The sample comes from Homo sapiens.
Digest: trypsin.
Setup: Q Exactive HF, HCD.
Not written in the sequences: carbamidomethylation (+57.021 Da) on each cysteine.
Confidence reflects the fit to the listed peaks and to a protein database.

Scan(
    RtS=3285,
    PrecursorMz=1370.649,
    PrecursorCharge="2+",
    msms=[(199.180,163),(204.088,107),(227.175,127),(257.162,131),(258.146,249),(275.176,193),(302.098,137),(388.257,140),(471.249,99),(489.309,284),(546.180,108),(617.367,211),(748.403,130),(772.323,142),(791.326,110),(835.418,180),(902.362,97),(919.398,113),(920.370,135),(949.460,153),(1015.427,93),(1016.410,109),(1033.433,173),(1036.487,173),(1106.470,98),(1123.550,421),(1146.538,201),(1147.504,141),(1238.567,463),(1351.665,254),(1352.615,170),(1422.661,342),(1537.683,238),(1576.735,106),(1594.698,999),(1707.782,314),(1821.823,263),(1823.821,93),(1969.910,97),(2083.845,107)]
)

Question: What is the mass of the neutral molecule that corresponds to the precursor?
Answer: A neutral mass of 2739.283 Da follows from (m/z − 1.00728) × 2.

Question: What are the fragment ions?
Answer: y11 (1238.567) | y10 (1123.550) | y4 (489.309) | y12 (1351.665) | y2-NH3 (258.146) | y5 (617.367) | b10 (1146.538) | y2 (275.176) | y7 (835.418) | b9 (1033.433) | a2 (199.180) | y8 (949.460) | b7 (772.323) | y3 (388.257) | int(EDG) (302.098) | y2-H2O (257.162) | y6 (748.403) | b2 (227.175) | b8 (919.398) | b9-NH3 (1016.410) | y15-H2O (1576.735) | b4 (471.249) | b9-H2O (1015.427)

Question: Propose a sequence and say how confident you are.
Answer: LLEDGEDFNLGDALDSSNSMQTIQK
ID confidence: secure, 99%

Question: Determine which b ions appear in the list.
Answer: b2, b4, b7, b8, b9 and b10.

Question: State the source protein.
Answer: Keratin, type I cytoskeletal 18 (KRT18, P05783), residues 383 to 407.